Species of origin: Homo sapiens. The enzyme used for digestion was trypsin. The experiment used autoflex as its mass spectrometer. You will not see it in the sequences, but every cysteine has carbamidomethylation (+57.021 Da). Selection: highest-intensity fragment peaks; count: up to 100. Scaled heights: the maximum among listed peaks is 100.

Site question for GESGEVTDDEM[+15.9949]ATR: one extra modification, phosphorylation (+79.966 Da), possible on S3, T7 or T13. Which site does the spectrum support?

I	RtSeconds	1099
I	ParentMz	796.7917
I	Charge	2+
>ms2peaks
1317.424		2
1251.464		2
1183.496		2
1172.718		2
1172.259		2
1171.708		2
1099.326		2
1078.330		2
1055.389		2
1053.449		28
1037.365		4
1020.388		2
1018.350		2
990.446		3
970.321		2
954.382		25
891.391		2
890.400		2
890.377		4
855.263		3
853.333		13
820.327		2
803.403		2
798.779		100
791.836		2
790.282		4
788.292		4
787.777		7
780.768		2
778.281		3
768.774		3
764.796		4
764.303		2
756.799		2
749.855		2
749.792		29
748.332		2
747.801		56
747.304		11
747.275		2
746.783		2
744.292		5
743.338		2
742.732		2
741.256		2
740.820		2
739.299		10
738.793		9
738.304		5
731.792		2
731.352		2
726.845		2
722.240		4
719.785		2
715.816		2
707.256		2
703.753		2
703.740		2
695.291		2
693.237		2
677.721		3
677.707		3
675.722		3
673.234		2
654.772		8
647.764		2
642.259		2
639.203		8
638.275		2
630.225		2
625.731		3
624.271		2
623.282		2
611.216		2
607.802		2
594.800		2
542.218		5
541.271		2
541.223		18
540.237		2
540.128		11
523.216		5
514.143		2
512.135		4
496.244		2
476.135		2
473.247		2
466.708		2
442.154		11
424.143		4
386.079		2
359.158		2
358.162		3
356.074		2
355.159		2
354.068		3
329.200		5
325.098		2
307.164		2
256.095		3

The ions b_5 at 540.128, y_8 at 954.382 and y_9 at 1053.449 fit S3 and not T7. The ion evidence from y_7 at 853.333, y_8 at 954.382 and y_9 at 1053.449 matches a modified S3 and not a modification on T13. Result: site S3, GES[+79.9663]GEVTDDEM[+15.9949]ATR.

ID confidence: 0.99
Ions assigned: 623.282 y_5 | 738.304 y_6 | 853.333 y_7 | 954.382 y_8 | 1053.449 y_9 | 703.753 y_12++ | 354.068 b_3 | 540.128 b_5 | 639.203 b_6 | 855.263 b_8 | 970.321 b_9 | 1099.326 b_10 | 1317.424 b_12 | 890.377 y_8-CH4SO | 654.772 y_12-H3PO4++ | 256.095 b_3-H3PO4 | 442.154 b_5-H3PO4 | 541.223 b_6-H3PO4 | 722.240 b_7-H2O | 512.135 a_5 | 747.801 precursor-H3PO4++ | 764.796 precursor-CH4SO++ | 787.777 precursor-H2O++ | 788.292 precursor-NH3++